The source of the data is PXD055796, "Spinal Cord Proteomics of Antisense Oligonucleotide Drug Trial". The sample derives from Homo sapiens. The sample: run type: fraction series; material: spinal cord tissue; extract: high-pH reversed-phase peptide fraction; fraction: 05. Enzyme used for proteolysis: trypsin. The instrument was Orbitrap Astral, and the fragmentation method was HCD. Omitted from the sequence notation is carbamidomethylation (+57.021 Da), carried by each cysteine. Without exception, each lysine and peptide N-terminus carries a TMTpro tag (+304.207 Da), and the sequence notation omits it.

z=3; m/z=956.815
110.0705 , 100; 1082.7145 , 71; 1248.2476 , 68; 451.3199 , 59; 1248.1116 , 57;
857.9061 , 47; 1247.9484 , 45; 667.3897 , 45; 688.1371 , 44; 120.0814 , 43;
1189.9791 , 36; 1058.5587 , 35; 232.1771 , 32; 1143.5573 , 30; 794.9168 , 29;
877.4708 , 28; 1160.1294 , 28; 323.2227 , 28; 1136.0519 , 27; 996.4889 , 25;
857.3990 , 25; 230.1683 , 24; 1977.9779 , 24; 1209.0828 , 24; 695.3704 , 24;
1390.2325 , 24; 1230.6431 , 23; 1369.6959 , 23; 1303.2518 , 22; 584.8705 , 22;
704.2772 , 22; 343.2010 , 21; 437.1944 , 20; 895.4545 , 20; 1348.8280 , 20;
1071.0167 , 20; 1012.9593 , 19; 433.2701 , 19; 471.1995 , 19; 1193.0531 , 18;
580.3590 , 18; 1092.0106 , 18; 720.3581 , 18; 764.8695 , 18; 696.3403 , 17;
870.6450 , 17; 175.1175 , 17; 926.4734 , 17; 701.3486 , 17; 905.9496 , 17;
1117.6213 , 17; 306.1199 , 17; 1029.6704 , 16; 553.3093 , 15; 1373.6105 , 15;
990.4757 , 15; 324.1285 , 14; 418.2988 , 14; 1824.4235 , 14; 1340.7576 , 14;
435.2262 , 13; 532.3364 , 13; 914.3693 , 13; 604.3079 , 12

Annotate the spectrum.
451.3199: y(1), 580.3590: y(2), 667.3897: y(3), 695.3704: b(3), 895.4545: b(5), 996.4889: b(6), 1143.5573: b(7), 764.8695: b(10) 2+, 857.9061: b(12) 2+, 1209.0828: y(18)-H2O 2+, 324.1285: int HAD, 471.1995: int FHAD, 110.0705: Imm-H, 120.0814: Imm-F

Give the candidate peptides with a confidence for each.
#1 EFNAETFTFHADICTLSEK, 99%